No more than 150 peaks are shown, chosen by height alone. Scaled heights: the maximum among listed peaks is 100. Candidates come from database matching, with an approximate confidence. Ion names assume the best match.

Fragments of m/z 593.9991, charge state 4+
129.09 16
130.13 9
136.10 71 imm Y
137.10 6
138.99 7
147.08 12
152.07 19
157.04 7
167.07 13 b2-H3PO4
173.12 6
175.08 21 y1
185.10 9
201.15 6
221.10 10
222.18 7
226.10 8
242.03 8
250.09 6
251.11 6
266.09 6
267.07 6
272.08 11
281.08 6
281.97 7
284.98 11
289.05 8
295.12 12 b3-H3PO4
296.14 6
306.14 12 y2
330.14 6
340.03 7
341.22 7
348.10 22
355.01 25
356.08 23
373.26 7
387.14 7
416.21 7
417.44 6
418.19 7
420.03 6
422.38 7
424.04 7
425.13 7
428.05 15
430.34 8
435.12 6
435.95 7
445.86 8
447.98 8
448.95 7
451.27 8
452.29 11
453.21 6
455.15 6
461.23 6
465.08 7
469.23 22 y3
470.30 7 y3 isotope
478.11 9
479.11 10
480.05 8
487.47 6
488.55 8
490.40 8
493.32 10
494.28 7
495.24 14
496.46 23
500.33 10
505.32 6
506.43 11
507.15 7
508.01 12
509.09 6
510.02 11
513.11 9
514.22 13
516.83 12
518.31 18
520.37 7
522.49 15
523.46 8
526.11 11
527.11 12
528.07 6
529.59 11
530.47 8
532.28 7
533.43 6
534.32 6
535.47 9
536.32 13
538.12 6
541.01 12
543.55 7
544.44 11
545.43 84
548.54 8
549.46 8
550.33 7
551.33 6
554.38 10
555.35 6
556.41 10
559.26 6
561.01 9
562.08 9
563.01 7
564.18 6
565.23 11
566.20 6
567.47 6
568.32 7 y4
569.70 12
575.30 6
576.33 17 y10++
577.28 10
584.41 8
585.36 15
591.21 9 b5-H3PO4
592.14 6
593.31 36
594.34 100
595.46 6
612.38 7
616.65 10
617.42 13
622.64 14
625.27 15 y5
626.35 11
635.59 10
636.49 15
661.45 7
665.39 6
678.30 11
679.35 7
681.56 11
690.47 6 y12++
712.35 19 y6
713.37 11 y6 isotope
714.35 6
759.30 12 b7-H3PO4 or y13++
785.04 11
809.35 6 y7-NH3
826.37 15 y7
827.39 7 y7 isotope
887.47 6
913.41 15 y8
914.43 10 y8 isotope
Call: S(ph)PKES(ph)PAHEVTHSNSGVYMR (strong)
Modified residues: phosphorylation on S1 and phosphorylation on S5
Elemental formula: C93H147N29O38P2S
Calculated mass: 2371.9658 Da
Precursor mass error: +0.6 ppm
Bond coverage: 10 of 19
Protein: Equilibrative nucleoside transporter 4 (Slc29a4, Q8R139)
Protein positions: 300-319
Species: Mus musculus

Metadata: organism=Mus musculus. Source instrument: Orbitrap Fusion Lumos. Expect fragment mass errors of up to 0.5 m/z.